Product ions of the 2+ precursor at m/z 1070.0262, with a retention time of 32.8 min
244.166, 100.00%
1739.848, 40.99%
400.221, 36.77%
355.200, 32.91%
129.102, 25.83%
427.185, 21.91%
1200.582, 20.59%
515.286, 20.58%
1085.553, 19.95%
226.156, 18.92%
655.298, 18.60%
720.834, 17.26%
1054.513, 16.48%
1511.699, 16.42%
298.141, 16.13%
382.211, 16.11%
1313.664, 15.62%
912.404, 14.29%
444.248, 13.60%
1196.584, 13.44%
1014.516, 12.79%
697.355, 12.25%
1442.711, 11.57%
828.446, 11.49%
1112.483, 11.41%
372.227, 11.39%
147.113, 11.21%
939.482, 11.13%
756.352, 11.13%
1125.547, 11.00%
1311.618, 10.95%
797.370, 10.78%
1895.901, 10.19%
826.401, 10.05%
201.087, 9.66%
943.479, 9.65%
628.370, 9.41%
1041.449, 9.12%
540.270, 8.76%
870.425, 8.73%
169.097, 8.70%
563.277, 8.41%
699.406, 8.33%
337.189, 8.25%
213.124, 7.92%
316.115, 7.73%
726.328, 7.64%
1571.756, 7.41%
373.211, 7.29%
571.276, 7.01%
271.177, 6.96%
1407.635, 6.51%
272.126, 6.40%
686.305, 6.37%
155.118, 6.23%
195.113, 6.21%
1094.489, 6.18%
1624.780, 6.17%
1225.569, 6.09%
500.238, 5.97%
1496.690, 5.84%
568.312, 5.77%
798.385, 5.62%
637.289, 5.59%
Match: KAAEPAEELDAADEALAAEPK [almost certain, 99%]
Formula: C91H147N23O36
Mass error: -0.0 ppm
Matched intensity: 84%
Bond coverage: 17 of 20
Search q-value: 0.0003
Species: Drosophila melanogaster
Stretches of unproven order: K1-A3, P5-A6
What each peak is:
244.166, 100.00% = y2
1739.848, 40.99% = y17
400.221, 36.77% = b4
355.200, 32.91% = y3-H2O
129.102, 25.83% = y1-H2O
427.185, 21.91% = internal-EPAE
1200.582, 20.59% = y12
515.286, 20.58% = y5
1085.553, 19.95% = y11
226.156, 18.92% = y2-H2O
655.298, 18.60% = internal-PAEELD
720.834, 17.26% = b14^2+
1054.513, 16.48% = b10
1511.699, 16.42% = b15
298.141, 16.13% = internal-AEP
382.211, 16.11% = b4-H2O
1313.664, 15.62% = y13
912.404, 14.29% = none
444.248, 13.60% = y4
1196.584, 13.44% = b12
1014.516, 12.79% = y10
697.355, 12.25% = b7
1442.711, 11.57% = y14
828.446, 11.49% = y8
1112.483, 11.41% = none
372.227, 11.39% = a4
147.113, 11.21% = y1
939.482, 11.13% = b9
756.352, 11.13% = b15^2+
1125.547, 11.00% = b11
1311.618, 10.95% = b13
797.370, 10.78% = none
1895.901, 10.19% = b19
826.401, 10.05% = b8
201.087, 9.66% = internal-AE
943.479, 9.65% = y9
628.370, 9.41% = y6
1041.449, 9.12% = none
540.270, 8.76% = internal-PAEEL
870.425, 8.73% = y17^2+
169.097, 8.70% = internal-PA
563.277, 8.41% = b11^2+
699.406, 8.33% = y7
337.189, 8.25% = none
213.124, 7.92% = none
316.115, 7.73% = internal-ADE
726.328, 7.64% = none
1571.756, 7.41% = y15
373.211, 7.29% = y3
571.276, 7.01% = none
271.177, 6.96% = b3
1407.635, 6.51% = none
272.126, 6.40% = internal-AAE
686.305, 6.37% = none
155.118, 6.23% = none
195.113, 6.21% = none
1094.489, 6.18% = none
1624.780, 6.17% = b16
1225.569, 6.09% = none
500.238, 5.97% = none
1496.690, 5.84% = none
568.312, 5.77% = b6
798.385, 5.62% = none
637.289, 5.59% = none

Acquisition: The sample is from Drosophila melanogaster. Digestion of the proteins employed trypsin.